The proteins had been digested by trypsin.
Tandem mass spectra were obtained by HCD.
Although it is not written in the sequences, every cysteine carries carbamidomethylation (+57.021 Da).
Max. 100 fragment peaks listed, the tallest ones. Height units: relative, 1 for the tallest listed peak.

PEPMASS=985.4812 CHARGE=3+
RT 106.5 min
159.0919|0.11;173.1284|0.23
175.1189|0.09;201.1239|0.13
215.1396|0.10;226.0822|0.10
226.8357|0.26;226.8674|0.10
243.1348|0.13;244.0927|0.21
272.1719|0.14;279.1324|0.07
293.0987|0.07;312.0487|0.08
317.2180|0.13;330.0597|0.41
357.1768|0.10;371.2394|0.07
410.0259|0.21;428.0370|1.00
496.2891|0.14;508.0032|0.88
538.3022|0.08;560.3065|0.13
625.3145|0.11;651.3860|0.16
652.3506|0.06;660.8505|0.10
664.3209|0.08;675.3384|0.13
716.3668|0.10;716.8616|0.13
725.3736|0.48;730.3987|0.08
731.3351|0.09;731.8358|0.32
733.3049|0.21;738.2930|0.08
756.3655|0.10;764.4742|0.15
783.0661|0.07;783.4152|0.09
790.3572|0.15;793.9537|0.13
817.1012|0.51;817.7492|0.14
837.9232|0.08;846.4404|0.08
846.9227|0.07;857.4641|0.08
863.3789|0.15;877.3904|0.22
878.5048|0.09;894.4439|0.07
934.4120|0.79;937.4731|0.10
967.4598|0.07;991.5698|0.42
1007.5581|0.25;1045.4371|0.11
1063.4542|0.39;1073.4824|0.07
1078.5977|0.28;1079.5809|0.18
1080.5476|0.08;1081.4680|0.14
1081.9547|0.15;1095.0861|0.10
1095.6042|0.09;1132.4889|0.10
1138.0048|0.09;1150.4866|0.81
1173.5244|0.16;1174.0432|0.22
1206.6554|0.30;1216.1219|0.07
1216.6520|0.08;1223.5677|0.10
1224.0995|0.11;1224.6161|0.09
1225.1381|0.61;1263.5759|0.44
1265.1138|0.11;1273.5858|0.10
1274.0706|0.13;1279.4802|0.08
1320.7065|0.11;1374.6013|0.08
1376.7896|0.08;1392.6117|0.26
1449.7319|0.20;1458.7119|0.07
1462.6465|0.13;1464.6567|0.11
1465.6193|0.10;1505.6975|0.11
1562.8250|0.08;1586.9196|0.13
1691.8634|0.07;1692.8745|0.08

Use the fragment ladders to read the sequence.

With a charge of 3+, the precursor at m/z 985.4812 amounts to 2953.422 Da as a neutral molecule.

From the C-terminus, the y series, with water plus one proton (19.018) as its origin:
y? 317.2180: +298.2002 = a stretch that the mass alone does not identify
y? 560.3065: +243.0885 = perhaps D + Q, or E + N, or G + W (order unknown)
y? 675.3384: +115.0319 = D
y? 790.3572: +115.0188 = D
y? 877.3904: +87.0332 = S
y? 934.4120: +57.0216 = G
y? 1063.4542: +129.0422 = E
y? 1150.4866: +87.0324 = S
y? 1263.5759: +113.0893 = L/I
y? 1392.6117: +129.0358 = E
y? 1505.6975: +113.0858 = L/I
What is left from the last y ion to MH+: 1448.73 = a stretch that the mass alone does not identify

b ladder, read from the N-terminal end, beginning with a proton (1.007):
b2 201.1239: +200.1166 = perhaps L/I + S, or T + V (order unknown)
b? 538.3022: +337.1783 = a stretch that the mass alone does not identify
b? 651.3860: +113.0838 = L/I
b? 764.4742: +113.0882 = L/I
b? 878.5048: +114.0306 = N
b? 1007.5581: +129.0533 = E
b? 1078.5977: +71.0396 = A
b? 1206.6554: +128.0577 = Q
b? 1320.7065: +114.0511 = N
b? 1449.7319: +129.0254 = E
b? 1562.8250: +113.0931 = L/I
b? 1691.8634: +129.0384 = E

Combined: [200.1166][337.1783]LLNEAQNELELSEGSDD[243.0885][298.2002]. These steps give only the mass of each gap. Read L as L or I.

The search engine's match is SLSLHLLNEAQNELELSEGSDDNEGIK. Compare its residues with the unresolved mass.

The gap of 200.1166 is SL, calculated 200.116.
The gap of 337.1783 is SLH, calculated 337.175.
The gap of 243.0885 is NE, calculated 243.086.
The gap of 298.2002 is GIK, calculated 298.200.
Whole peptide: calculated 2953.415 Da, measured 2953.422.

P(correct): 99%
Fragment assignments:
317.2180	y3
560.3065	y5
675.3384	y6
790.3572	y7
877.3904	y8
934.4120	y9
1063.4542	y10
1150.4866	y11
1263.5759	y12
1392.6117	y13
1505.6975	y14
201.1239	b2
538.3022	b5
651.3860	b6
764.4742	b7
878.5048	b8
1007.5581	b9
1078.5977	b10
1206.6554	b11
1320.7065	b12
660.8505	b12++
1449.7319	b13
725.3736	b13++
1562.8250	b14
1691.8634	b15
846.4404	b15++
1045.4371	y10-H2O
1132.4889	y11-H2O
1374.6013	y13-H2O
716.3668	b13-H2O++
716.8616	b13-NH3++
837.9232	b15-NH3++
937.4731	b17-H2O++
173.1284	a2
357.1768	int(LNE)
1692.8745	b15 iso1